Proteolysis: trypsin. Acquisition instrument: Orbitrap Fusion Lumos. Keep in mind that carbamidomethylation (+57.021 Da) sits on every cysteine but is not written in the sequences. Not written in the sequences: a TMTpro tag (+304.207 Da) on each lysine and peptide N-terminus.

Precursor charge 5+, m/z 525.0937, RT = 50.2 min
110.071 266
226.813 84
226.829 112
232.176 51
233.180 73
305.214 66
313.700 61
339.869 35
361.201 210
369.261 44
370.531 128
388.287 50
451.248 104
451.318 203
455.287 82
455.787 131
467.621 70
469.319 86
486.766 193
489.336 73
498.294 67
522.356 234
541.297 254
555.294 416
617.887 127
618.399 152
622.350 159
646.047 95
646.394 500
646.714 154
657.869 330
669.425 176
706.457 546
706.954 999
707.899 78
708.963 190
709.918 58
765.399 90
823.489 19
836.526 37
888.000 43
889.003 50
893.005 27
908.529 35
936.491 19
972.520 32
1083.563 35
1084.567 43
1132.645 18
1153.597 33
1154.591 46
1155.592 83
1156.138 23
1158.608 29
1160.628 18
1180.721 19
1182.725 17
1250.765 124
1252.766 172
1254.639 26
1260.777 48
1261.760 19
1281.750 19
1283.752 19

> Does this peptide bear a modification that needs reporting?
Modified: yes (oxidation on M5).

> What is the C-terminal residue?
R (arginine).

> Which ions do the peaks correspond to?
555.29: b8²⁺, 657.87: y9²⁺, 110.07: H immonium, 486.77: b7²⁺, 622.35: y8²⁺, 370.53: b8³⁺, 451.25: b6²⁺, 489.34: b2, 498.29: y6²⁺, 305.21: tag ion, 313.70: b3²⁺, 908.53: b7-CH4SO, 972.52: b7

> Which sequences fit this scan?
LAHAM[Oxidation]GAHVVAFTTSEAKR
ID confidence: 0.99
Close rivals: -

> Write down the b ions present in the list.
b2, b3, b6, b7 and b8.

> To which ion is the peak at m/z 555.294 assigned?
m/z 555.294 is due to b8²⁺, that is, the first 8 residues (LAHAMGAH), charge 2+.

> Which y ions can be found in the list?
y6, y8 and y9.

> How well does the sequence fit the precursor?
Since the calculated m/z is 525.0954, the error works out to -3.2 ppm.